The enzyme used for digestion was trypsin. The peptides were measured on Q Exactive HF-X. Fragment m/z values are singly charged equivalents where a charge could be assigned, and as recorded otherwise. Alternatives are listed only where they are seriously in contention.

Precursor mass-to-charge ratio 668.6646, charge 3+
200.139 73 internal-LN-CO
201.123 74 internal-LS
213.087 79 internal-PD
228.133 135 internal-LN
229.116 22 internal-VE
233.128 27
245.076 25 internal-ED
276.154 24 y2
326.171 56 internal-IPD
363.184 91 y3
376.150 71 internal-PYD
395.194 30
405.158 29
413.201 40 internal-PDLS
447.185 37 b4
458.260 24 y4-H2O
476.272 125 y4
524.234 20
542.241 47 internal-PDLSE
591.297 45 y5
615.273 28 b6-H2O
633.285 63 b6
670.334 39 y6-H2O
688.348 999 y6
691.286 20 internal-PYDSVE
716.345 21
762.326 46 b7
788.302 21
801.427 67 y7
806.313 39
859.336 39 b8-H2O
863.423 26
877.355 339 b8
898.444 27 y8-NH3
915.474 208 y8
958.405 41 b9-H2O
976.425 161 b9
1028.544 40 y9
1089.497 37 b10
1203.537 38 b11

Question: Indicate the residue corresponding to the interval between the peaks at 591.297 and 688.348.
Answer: With a residue mass of 97.053, proline (P) matches the gap of 97.051.

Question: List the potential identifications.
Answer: APYDSVEDVLNIPDLSEK
Match probability: 99%
Other possibilities: none close

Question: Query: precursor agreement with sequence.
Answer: Since the calculated m/z is 668.6651, the error works out to -0.8 ppm.

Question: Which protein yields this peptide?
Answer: Photosystem II extrinsic protein U (psbU, P74765, Picosynechococcus sp.), residues 88 to 105.